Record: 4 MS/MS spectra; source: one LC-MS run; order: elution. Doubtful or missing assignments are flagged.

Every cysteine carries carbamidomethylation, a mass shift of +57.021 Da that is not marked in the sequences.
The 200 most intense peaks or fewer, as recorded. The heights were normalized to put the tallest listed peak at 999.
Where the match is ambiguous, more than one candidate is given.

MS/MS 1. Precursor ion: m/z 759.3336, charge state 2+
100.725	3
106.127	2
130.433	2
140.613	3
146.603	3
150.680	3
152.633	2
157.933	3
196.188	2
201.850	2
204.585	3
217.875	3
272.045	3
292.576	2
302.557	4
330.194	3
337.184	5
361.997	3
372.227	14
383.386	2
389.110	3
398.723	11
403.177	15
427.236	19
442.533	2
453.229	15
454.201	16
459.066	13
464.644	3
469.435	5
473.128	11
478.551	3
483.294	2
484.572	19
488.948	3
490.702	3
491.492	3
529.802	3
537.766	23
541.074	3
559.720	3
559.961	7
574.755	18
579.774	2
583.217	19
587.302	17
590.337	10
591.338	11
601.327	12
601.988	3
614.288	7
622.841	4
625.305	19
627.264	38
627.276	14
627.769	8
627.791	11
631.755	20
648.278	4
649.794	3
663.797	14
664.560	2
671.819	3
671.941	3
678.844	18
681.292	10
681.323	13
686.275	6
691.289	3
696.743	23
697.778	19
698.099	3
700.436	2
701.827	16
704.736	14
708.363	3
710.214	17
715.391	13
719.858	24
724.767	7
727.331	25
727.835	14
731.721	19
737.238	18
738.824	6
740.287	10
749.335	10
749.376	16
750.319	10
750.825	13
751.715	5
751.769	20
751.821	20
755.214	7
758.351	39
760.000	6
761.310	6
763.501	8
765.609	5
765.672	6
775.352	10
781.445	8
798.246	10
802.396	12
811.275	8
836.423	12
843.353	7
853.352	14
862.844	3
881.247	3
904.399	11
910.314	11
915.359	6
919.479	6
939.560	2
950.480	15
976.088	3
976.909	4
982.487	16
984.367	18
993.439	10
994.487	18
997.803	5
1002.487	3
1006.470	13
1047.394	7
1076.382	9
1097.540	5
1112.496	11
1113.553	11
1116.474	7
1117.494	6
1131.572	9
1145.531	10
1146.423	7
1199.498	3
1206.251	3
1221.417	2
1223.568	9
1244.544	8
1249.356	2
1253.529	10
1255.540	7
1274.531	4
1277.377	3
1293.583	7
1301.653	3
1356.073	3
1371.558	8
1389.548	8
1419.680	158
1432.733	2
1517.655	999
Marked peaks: 372.23 -> y3; 590.34 -> y5; 627.28 -> y10++; 686.28 -> b11++; 750.32 -> precursor-H2O++; 750.83 -> precursor-NH3++; 802.40 -> y7; 910.31 -> b7-H2O; 1116.47 -> y9; 1146.42 -> b9; 1253.53 -> y10; 1371.56 -> b11; 1517.66 -> precursor
Putative peptide: TYHAY[Phospho]PDFAPQK
ID confidence: likely
Not ruled out: TY[Phospho]HAYPDFAPQK, unlikely
Localization is not certain.
Species: Homo sapiens

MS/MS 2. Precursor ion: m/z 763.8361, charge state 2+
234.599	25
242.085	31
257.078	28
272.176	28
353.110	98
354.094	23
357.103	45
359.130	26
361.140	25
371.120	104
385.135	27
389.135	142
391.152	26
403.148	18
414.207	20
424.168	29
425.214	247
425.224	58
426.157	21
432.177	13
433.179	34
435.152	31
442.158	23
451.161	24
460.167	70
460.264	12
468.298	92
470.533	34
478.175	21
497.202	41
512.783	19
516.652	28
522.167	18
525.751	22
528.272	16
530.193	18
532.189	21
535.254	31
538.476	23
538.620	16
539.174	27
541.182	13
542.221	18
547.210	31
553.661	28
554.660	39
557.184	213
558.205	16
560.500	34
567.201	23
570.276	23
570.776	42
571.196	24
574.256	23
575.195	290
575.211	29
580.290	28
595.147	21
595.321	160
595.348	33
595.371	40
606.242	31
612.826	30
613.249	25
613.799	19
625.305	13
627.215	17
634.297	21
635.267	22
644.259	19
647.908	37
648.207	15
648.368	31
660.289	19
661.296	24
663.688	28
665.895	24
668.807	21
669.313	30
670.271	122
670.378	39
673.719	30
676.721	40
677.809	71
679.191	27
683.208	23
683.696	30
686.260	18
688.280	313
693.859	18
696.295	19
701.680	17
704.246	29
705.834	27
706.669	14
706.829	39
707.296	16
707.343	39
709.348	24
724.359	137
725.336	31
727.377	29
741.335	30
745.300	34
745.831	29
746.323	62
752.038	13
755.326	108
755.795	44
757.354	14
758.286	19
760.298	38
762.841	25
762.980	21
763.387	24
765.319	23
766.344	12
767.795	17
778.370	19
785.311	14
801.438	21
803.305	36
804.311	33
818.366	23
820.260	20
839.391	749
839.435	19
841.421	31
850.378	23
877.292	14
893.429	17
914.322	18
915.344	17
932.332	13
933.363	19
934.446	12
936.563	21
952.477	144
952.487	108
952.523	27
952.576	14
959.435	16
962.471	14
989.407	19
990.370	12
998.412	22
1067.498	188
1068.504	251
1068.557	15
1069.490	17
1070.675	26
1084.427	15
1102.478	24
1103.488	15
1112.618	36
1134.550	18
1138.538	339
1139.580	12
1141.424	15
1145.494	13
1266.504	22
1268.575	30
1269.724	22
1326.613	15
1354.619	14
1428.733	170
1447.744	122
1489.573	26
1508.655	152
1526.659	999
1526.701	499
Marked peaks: none made
Putative peptide: unassigned

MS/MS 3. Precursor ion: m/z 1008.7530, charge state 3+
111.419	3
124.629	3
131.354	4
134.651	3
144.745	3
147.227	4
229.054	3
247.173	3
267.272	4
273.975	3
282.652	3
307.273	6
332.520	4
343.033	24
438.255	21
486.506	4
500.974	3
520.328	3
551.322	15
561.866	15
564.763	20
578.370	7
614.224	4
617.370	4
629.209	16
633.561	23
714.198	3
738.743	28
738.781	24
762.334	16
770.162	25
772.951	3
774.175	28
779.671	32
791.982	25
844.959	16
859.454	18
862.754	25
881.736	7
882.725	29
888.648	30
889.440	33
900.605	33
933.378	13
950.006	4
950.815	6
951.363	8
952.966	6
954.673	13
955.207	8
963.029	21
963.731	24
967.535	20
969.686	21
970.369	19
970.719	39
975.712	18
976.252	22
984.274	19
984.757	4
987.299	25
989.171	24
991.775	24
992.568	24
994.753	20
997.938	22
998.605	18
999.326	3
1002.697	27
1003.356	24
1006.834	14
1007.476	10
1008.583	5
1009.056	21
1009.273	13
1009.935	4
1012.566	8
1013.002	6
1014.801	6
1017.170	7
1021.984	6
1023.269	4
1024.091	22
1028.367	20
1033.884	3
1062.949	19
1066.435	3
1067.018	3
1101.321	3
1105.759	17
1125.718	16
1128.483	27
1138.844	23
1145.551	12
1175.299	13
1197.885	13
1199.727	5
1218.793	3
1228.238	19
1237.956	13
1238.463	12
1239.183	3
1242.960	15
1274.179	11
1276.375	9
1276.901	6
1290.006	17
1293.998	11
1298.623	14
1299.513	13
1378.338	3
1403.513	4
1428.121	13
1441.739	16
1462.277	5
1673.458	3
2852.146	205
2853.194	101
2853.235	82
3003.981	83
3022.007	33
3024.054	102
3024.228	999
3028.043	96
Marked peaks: 551.32 -> b6; 564.76 -> y9++; 1028.37 -> y16++; 1128.48 -> y9; 1294.00 -> y21++; 2852.15 -> y24; 3024.23 -> precursor
Putative peptide: TAPPALPTGYDS[Phospho]EEEEESRPM[Oxidation]SYDEK
ID confidence: unlikely
Not ruled out: TAPPALPTGYDSEEEEESRPM[Oxidation]SY[Phospho]DEK, unlikely; TAPPALPTGYDSEEEEESRPM[Oxidation]S[Phospho]YDEK, unlikely; TAPPALPTGY[Phospho]DSEEEEESRPM[Oxidation]SYDEK, unlikely
Localization is not certain.

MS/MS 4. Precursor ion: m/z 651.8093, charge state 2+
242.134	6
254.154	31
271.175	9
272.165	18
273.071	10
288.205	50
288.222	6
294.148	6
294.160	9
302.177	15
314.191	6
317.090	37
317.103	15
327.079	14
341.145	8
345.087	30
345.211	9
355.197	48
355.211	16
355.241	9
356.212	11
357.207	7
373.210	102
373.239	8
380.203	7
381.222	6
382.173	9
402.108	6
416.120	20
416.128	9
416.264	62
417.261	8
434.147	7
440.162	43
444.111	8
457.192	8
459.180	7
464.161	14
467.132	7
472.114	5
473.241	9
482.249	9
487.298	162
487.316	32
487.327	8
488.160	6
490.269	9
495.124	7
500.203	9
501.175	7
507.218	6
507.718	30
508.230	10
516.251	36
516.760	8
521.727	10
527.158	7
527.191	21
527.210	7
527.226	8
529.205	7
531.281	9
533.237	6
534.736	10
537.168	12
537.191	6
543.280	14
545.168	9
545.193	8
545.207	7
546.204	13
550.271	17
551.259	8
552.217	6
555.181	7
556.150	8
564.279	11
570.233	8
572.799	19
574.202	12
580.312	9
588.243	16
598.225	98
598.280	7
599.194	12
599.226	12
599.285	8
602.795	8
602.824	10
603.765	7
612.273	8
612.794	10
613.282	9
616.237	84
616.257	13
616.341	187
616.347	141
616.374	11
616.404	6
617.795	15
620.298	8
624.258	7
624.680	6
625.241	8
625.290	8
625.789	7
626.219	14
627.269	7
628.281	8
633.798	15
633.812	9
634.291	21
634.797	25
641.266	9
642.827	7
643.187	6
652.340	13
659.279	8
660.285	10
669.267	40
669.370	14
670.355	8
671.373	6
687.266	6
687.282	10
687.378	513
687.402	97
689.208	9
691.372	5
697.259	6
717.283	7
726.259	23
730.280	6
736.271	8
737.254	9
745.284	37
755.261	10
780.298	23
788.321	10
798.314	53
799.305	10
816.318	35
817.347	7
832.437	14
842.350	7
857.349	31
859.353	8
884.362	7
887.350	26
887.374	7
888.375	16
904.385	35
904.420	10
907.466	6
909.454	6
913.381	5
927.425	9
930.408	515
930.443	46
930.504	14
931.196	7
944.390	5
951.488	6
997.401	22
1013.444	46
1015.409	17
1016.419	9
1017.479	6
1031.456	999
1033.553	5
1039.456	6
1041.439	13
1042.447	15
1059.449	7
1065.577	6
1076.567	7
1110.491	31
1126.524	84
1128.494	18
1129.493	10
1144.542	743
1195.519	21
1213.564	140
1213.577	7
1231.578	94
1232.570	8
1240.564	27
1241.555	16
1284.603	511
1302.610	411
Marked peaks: 254.15 -> b3-H2O; 271.18 -> y2-NH3; 272.17 -> b3; 288.21 -> y2; 317.09 -> internal TY[Phospho]-CO; 345.09 -> internal TY[Phospho]; 345.21 -> a4; 355.20 -> b4-H2O; 373.21 -> b4; 416.12 -> internal TY[Phospho]A; 416.26 -> y3; 457.19 -> y7-NH3++; 487.30 -> y4; 507.22 -> y8-H2O++; 507.72 -> y8-NH3++; 529.21 -> internal LTY[Phospho]A; 545.17 -> internal TY[Phospho]AE; 588.24 -> a5; 598.23 -> b5-H2O; 599.23 -> b5-H2O 13C; 602.82 -> precursor-H3PO4++; 616.24 -> b5; 616.34 -> y5; 659.28 -> a6; 669.27 -> b6-H2O; 669.37 -> y6-H2O; 670.36 -> y6-NH3; 687.28 -> b6; 687.38 -> y6; 788.32 -> a7; 798.31 -> b7-H2O; 816.32 -> b7; 887.35 -> b8; 913.38 -> y7-NH3; 930.41 -> y7; 997.40 -> b9-H2O; 1013.44 -> y8-H2O; 1015.41 -> b9; 1016.42 -> b9 13C; 1031.46 -> y8; 1110.49 -> b10-H2O; 1126.52 -> y9-H2O; 1128.49 -> b10; 1129.49 -> b10 13C; 1144.54 -> y9; 1213.56 -> y10-H2O; 1231.58 -> y10; 1302.61 -> precursor
Putative peptide: ASLTY[Phospho]AEAQLR
ID confidence: confident
Modifications: phosphorylation on Y5 | Monoisotopic mass: 1301.6017 Da | Species: Homo sapiens

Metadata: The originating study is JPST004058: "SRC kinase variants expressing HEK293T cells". The sample was obtained from Homo sapiens. Sample details: strain: HEK293T; material: cell lysate; extract: TiO2 phosphopeptide enrichment. The digest was prepared with trypsin.